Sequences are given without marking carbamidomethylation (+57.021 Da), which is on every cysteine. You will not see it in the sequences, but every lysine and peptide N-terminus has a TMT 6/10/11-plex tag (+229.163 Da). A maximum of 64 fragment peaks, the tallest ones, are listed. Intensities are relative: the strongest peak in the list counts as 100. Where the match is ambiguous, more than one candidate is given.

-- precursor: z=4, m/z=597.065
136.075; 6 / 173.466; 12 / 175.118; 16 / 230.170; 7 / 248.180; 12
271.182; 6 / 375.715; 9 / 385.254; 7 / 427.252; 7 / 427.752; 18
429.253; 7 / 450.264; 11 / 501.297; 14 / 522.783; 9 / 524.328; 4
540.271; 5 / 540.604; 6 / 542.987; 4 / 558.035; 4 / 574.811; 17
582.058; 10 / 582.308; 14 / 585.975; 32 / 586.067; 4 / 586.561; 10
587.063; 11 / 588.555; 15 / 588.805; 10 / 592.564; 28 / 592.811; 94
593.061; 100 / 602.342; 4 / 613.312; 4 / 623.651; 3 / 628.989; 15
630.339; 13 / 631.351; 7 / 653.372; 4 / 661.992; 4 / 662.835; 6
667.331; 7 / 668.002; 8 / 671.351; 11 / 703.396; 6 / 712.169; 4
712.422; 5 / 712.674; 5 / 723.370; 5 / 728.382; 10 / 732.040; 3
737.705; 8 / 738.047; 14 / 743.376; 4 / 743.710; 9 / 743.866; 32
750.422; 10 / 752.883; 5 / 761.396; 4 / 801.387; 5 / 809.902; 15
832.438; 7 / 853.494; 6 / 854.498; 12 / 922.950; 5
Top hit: RDELRPSEEYNPERPIR
Est. probability: 0.99
Molecular formula: C99[13C]4H166N31[15N]O33; Calculated monoisotopic mass: 2384.2400 Da; Protein: Uncharacterized protein (CTHT_0000870, G0RYX0); Position in protein: 340-356; Precursor neutral mass: 2384.231 Da; Order not fixed by the main ion series: L4-R5, P6-E9, P12-E13, P15-I16
Explained peaks: 136.075 Y immonium | 175.118 y1 | 230.170 intact tag | 271.182 y4^2 | 375.715 y6-17^2 | 385.254 y3 | 450.264 b5^2 | 501.297 b2 | 522.783 y8^2 | 524.328 y4-17 | 540.271 b11^3 | 540.604 b11^3 iso1 | 585.975 y14^3 | 592.564 precursor-18^4 | 592.811 precursor-17^4 | 593.061 precursor-17^4 iso1 | 602.342 a3 | 613.312 b3-17 | 628.989 y15^3 | 630.339 b3 | 653.372 y5-17 | 662.835 b9-17^2 | 667.331 y16^3 | 671.351 b9^2 | 743.866 y12^2 | 750.422 y6-17 | 752.883 b10^2 | 801.387 b11-17^2 | 809.902 b11^2 | 922.950 b13^2

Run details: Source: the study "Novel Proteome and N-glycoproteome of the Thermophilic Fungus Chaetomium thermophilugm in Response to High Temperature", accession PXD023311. The sample was sourced from Thermochaetoides thermophila. The sample: strain: CGMCC 3.17990; material: mycelium; medium: CCM medium; time: 3 days growth; temperature: 30, 50 and 55 °C mixed in one TMT set; fraction: 8. The digest was prepared with trypsin. Fragmentation was carried out by HCD, with Q Exactive Plus as the instrument.